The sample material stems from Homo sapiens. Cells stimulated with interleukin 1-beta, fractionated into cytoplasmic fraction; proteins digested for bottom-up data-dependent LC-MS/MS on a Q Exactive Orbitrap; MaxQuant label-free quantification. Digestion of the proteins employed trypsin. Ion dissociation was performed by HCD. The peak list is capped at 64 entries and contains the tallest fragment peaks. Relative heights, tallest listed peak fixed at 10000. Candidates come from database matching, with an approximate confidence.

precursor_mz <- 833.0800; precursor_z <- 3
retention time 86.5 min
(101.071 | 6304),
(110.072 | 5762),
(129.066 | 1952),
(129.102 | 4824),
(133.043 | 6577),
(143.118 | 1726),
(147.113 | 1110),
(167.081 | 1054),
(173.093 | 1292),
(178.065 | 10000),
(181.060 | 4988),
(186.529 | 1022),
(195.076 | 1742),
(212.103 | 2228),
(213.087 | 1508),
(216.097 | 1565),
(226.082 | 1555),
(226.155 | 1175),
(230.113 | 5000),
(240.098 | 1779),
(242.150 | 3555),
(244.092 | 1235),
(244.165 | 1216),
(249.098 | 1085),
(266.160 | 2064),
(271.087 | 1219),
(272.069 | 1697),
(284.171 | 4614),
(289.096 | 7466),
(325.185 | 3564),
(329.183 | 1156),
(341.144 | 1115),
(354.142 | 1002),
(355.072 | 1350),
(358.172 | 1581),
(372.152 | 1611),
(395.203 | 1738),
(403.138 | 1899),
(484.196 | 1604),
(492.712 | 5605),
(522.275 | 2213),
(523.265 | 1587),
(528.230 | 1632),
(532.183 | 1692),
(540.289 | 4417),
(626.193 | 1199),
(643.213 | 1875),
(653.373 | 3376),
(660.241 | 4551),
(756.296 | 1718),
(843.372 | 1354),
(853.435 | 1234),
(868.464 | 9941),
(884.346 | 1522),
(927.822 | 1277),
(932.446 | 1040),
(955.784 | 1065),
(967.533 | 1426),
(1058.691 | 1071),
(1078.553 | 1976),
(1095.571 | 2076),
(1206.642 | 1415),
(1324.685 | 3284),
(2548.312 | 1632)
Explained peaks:
101.071: immonium Q
110.072: immonium H
129.102: y1-H2O
133.043: a1
147.113: y1
173.093: internal-TA
212.103: internal-QT-H2O
216.097: internal-SQ
226.082: internal-NE-H2O
230.113: internal-QT
242.150: internal-QL
244.092: internal-NE
266.160: y2-H2O
271.087: b2-H2O
272.069: b2-NH3
284.171: y2
289.096: b2
329.183: internal-VTQ
354.142: internal-QNE-H2O
358.172: internal-TQQ
372.152: internal-QNE
395.203: y3-NH3
403.138: b3
522.275: y4-H2O
523.265: y4-NH3
532.183: b4
540.289: y4
643.213: b5-NH3
653.373: y5
660.241: b5
756.296: b6-NH3
868.464: y7
967.533: y8
1078.553: y9-NH3
1324.685: y11
Candidate: C(cam)QNEQLQTAVTQQVSQIQQHK picked at isotope +1
Confidence in the match: strong, 90%
Modified residues: carbamidomethylation on C1; Explained intensity: 64%; Bonds covered: 11 of 20; Source protein: General vesicular transport factor p115 (USO1, O60763); Residues: 678-698; Protein's organism: Homo sapiens